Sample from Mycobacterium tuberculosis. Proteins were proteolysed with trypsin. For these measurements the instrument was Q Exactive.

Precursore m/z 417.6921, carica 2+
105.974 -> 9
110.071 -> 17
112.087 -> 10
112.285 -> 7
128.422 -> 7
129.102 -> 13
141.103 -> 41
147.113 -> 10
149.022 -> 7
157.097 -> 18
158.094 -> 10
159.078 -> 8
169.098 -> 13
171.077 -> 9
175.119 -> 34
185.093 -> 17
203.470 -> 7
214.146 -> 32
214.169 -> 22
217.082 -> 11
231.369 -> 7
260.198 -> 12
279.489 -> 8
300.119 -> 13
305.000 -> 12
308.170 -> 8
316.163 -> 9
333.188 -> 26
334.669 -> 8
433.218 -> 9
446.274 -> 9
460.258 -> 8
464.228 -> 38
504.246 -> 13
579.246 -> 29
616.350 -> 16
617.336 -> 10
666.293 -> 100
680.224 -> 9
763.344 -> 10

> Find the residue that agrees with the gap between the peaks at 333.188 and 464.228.
The residue matching the gap of 131.040 is methionine (M), residue mass 131.040.

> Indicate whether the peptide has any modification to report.
Nope.

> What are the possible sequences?
APSDMSAR
ID confidence: confident
Lower-ranked matches: nothing close

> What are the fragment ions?
Imm-R-NH3 112.087, a(2) 141.103, PS-CO internal 157.097, y(1)-NH3 158.094, SA internal 159.078, b(2) 169.098, y(1) 175.119, PS internal 185.093, PSD internal 300.119, y(3)-NH3 316.163, y(3) 333.188, y(4) 464.228, y(6) 666.293, y(7) 763.344

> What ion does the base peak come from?
m/z: 666.293 | Ion: y(6) | Description: the last 6 residues (SDMSAR), charge 1+

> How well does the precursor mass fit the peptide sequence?
The error is -0.6 ppm, given a calculated m/z of 417.6924.

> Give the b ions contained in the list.
b2.